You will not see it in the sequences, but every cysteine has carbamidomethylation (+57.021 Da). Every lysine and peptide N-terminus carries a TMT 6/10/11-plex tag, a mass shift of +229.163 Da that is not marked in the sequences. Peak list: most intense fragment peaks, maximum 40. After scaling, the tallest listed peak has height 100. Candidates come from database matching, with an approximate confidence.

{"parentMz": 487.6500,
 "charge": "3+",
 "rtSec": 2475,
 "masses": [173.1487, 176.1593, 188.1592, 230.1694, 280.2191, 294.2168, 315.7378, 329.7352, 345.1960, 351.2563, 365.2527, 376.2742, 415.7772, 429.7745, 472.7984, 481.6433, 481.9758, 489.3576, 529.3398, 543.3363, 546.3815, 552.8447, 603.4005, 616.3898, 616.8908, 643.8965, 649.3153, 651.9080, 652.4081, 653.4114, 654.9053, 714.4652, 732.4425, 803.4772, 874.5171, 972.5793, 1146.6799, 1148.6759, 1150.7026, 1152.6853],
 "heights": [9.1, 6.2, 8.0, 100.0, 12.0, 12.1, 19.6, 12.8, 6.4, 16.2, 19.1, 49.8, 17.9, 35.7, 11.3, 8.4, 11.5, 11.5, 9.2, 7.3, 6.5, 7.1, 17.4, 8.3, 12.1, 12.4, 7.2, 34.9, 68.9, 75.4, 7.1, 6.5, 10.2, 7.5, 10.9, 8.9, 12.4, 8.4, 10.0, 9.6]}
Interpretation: KAAENIK
Conf.: secure
Competing matches: none found
Modifications: only the fixed ones; Molecular formula: C57[13C]12H120N13[15N]3O17; Monoisotopic mass: 1459.9331 Da; Intensity explained: 45%; Backbone bonds with an ion: 6 of 6; Protein match: Acyl-protein thioesterase 2 (Lypla2, Q9WTL7); Protein's organism: Mus musculus; Observed mass: 1459.928 Da; Stretches of unproven order: none
Ion assignments:
mz,ion
230.1694,tag ion
294.2168,b1(2+)
329.7352,b2(2+)
365.2527,b3(2+)
376.2742,y1
429.7745,b4(2+)
481.6433,p-H2O(3+)
481.9758,p-NH3(3+)
489.3576,y2
543.3363,b6(2+)
603.4005,y3
732.4425,y4
803.4772,y5
874.5171,y6
972.5793,b5

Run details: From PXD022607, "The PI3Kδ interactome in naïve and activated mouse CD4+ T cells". Sample from Mus musculus. The sample: material: CD4+ T cell blasts; extract: streptavidin affinity purification; mixed: p110δ-AviTag vs control pull-down, unstimulated vs TCR-stimulated. Cleavage enzyme: trypsin. Setup: Q Exactive Plus, HCD.